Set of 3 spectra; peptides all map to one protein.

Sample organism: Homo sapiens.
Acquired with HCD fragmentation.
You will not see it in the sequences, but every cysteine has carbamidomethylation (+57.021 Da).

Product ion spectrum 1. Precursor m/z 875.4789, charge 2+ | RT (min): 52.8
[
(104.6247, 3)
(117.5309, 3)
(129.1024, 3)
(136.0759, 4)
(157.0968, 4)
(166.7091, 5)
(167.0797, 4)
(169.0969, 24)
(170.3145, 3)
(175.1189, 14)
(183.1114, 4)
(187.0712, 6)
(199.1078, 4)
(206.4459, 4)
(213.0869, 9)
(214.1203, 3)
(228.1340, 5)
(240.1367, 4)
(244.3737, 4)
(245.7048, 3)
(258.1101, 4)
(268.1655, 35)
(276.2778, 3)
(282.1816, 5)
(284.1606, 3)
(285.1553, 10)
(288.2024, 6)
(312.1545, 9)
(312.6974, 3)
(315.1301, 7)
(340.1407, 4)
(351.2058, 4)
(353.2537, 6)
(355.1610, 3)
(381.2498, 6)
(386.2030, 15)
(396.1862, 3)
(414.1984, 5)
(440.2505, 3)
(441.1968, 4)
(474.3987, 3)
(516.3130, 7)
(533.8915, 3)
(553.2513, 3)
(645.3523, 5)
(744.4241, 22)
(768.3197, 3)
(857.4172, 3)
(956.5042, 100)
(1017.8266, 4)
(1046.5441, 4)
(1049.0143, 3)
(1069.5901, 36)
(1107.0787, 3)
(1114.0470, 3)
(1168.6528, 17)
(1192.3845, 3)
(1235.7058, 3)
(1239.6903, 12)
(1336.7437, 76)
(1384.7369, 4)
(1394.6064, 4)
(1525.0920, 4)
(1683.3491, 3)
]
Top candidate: AGVGEPAVIPDVEIVER
Match confidence: 99%
Explained peaks: 175.12 y1, 516.31 y4, 645.35 y5, 744.42 y6, 956.50 y8, 1069.59 y9, 1168.65 y10, 1239.69 y11, 1336.74 y12, 228.13 b3, 285.16 b4, 414.20 b5, 386.20 y3-NH3, 396.19 b5-H2O, 129.10 int(GV-CO), 157.10 int(GV), 169.10 int(PA), 187.07 int(GE), 213.09 int(PD), 214.12 int(GVG), 268.17 int(PAV), 312.15 int(PDV), 355.16 int(GEPA), 381.25 int(PAVI), 441.20 int(PDVE)

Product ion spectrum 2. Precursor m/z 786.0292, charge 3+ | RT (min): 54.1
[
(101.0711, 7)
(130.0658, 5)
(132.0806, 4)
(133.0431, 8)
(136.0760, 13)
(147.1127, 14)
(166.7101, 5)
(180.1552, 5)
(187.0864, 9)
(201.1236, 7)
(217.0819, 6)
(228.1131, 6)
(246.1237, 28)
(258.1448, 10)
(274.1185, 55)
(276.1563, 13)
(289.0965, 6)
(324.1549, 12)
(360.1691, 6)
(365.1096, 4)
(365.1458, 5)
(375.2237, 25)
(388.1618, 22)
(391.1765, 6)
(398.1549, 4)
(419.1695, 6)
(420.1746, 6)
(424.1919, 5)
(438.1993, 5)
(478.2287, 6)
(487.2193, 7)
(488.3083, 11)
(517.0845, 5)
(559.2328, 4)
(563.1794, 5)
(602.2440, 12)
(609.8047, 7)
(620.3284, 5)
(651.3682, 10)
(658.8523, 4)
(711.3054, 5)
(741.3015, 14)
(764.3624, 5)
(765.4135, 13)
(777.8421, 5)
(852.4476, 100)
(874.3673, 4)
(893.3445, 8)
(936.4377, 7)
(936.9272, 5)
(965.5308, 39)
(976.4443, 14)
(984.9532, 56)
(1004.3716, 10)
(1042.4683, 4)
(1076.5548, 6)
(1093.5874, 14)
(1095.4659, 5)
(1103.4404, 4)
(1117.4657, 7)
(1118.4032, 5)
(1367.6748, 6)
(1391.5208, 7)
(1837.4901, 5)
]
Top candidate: SWNPPEYDGGCQISNYIVEK
Match confidence: 99%
Explained peaks: 147.11 y1, 276.16 y2, 375.22 y3, 488.31 y4, 651.37 y5, 765.41 y6, 852.45 y7, 965.53 y8, 1093.59 y9, 1367.67 y12, 984.95 y17++, 274.12 b2, 388.16 b3, 711.31 b6, 874.37 b7, 1103.44 b10, 1391.52 b12, 258.14 y2-H2O, 130.07 y2-NH3++, 1076.55 y9-NH3, 976.44 y17-NH3++, 246.12 a2, 360.17 a3, 201.12 int(IS), 289.10 int(CQ), 324.15 int(PPE), 365.15 int(SNY), 438.20 int(NPPE), 478.23 int(ISNY), 487.22 int(PPEY), 602.24 int(PPEYD), 101.07 imm(Q), 133.04 imm(C(cam)), 136.08 imm(Y)

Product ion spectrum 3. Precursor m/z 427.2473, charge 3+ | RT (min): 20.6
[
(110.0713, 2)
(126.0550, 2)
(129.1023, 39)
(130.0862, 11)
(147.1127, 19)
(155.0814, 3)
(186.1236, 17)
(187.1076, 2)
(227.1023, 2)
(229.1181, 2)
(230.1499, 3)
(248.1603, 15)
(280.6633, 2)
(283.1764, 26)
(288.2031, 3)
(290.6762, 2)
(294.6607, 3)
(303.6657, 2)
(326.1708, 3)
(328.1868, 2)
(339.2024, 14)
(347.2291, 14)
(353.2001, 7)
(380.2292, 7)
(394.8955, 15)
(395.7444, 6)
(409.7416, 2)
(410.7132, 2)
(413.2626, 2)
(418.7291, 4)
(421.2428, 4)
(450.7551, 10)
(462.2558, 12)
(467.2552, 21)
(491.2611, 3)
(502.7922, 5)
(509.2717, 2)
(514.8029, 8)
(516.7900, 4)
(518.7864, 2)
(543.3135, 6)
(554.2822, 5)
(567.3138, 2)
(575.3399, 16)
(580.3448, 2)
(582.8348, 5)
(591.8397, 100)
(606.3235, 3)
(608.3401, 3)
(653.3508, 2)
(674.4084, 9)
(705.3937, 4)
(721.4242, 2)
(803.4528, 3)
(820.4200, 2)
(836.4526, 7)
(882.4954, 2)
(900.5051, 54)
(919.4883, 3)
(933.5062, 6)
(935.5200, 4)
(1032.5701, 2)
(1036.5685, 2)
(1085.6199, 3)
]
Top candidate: PPGKPEVIDVTK
Match confidence: 99%
Explained peaks: 147.11 y1, 248.16 y2, 347.23 y3, 462.26 y4, 575.34 y5, 674.41 y6, 803.45 y7, 900.51 y8, 450.76 y8++, 514.80 y9++, 1085.62 y10, 543.31 y10++, 591.84 y11++, 394.90 y11+++, 380.23 b4, 606.32 b6, 303.67 b6++, 705.39 b7, 353.20 b7++, 409.74 b8++, 933.51 b9, 467.26 b9++, 1032.57 b10, 516.79 b10++, 567.31 b11++, 129.10 y1-H2O, 130.09 y1-NH3, 230.15 y2-H2O, 882.50 y8-H2O, 582.83 y11-H2O++, 294.66 b6-H2O++, 421.24 precursor-H2O+++, 155.08 int(PG), 186.12 int(GK), 227.10 int(PE), 229.12 int(EV), 283.18 int(PGK), 326.17 int(PEV), 328.19 int(VID), 509.27 int(PGKPE), 554.28 int(PEVID), 608.34 int(PGKPEV), 653.35 int(PEVIDV)

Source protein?
Titin (TTN, Q8WZ42).